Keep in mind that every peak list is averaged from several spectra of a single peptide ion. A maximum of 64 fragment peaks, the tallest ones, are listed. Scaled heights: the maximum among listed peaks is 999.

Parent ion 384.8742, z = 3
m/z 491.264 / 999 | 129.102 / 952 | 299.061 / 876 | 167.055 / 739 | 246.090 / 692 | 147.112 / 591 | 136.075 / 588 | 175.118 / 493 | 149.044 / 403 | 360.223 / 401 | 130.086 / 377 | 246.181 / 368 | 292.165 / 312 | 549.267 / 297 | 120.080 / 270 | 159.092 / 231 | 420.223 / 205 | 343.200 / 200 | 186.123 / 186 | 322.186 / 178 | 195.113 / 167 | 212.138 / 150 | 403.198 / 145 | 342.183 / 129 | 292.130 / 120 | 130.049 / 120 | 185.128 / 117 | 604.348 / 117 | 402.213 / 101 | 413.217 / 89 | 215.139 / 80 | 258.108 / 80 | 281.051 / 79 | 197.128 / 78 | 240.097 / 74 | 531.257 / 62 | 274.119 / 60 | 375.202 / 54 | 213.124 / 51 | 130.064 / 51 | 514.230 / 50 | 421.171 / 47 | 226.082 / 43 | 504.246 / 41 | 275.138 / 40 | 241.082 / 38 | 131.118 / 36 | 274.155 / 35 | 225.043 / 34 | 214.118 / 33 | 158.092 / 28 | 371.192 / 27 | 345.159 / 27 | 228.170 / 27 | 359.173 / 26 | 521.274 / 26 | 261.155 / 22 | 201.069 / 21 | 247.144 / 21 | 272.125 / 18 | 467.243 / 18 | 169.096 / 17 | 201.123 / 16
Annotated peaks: 147.112 (y1 +K) | 246.181 (y2 +V) | 360.223 (y3 +N) | 491.264 (y4 +M) | 604.348 (y5 +L) | 292.165 (b2 +KY) | 420.223 (b3 +Q) | 549.267 (b4 +E) | 275.138 (b4 2+) | 129.102 (y1-H2O) | 130.086 (y1-NH3) | 228.170 (y2-H2O) | 343.200 (y3-NH3) | 504.246 (y8-NH3 2+) | 274.155 (b2-H2O) | 402.213 (b3-H2O) | 403.198 (b3-NH3) | 531.257 (b4-H2O) | 521.274 (a4) | 186.123 (internal-NV-CO) | 214.118 (internal-NV) | 240.097 (internal-QE-H2O) | 246.090 (internal-MN) | 258.108 (internal-QE) | 292.130 (internal-YQ) | 345.159 (internal-MNV) | 359.173 (internal-LMN) | 371.192 (internal-QEL) | 421.171 (internal-YQE) | 136.075 (immonium Y)
Candidates: {"KYQELMNVK": 0.99}
PTMs: none; Chemical formula: C51H85N13O15S; Matched intensity: 60%; Bond coverage: 7 of 8; Source protein: Keratin, type II cytoskeletal 80 (KRT80, Q6KB66); Residues: 365-373

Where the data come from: Material from Homo sapiens was analysed. The experiment used HCD for fragmentation.